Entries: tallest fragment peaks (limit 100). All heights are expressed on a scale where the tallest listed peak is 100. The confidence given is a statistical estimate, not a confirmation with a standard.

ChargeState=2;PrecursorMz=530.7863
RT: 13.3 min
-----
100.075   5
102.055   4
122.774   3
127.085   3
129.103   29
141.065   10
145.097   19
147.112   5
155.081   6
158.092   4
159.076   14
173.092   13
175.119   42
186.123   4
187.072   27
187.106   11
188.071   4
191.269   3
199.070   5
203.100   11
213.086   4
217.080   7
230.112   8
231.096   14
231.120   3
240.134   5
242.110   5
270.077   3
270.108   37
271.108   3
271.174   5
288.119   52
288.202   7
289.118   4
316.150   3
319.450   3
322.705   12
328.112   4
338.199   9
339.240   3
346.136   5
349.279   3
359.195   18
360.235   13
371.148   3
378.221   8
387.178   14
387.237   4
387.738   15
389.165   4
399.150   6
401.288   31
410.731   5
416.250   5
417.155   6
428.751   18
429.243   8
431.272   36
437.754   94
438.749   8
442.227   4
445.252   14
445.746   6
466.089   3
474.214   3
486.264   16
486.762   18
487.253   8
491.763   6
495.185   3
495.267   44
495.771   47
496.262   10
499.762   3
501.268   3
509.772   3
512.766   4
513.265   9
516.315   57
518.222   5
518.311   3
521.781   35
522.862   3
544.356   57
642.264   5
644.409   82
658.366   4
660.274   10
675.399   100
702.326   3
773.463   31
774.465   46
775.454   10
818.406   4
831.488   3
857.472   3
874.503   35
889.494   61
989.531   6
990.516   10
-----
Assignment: ADTEKDILR, 99%
Modified residues: none; Elemental formula: C44H77N13O17; Precursor error: +1.9 ppm; Explained intensity: 54%; Bond coverage: 8 of 8; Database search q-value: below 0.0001; Residues whose order the peaks leave open: none
Assigned peaks: imm(E) = 102.055 | y_1-NH3 = 158.092 | a_2 = 159.076 | y_1 = 175.119 | b_2 = 187.072 | int TE-H2O = 213.086 | int TE = 231.096 | b_3-H2O = 270.108 | y_2-NH3 = 271.174 | b_3 = 288.119 | y_2 = 288.202 | y_5++ = 322.705 | int TEK = 359.195 | y_6-H2O++ = 378.221 | y_6++ = 387.237 | a_4 = 389.165 | b_4-H2O = 399.150 | y_3 = 401.288 | b_4 = 417.155 | y_7-H2O++ = 428.751 | y_7-NH3++ = 429.243 | y_7++ = 437.754 | y_8-H2O++ = 486.264 | y_8-NH3++ = 486.762 | y_8++ = 495.267 | y_8++ isotope = 495.771 | y_4 = 516.315 | precursor-H2O++ = 521.781 | b_6-H2O = 642.264 | y_5 = 644.409 | b_6 = 660.274 | y_6 = 773.463 | y_7-NH3 = 857.472 | y_7 = 874.503 | y_8 = 989.531

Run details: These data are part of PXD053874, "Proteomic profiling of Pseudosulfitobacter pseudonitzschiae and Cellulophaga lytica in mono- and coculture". The study covers Cellulophaga lytica and Pseudosulfitobacter pseudonitzschiae. Sample conditions: material: cells from agar colonies; medium: RMAR agar (1.2% agar). Protease used: trypsin. The spectra come from Orbitrap Exploris 480, and fragmentation was by HCD.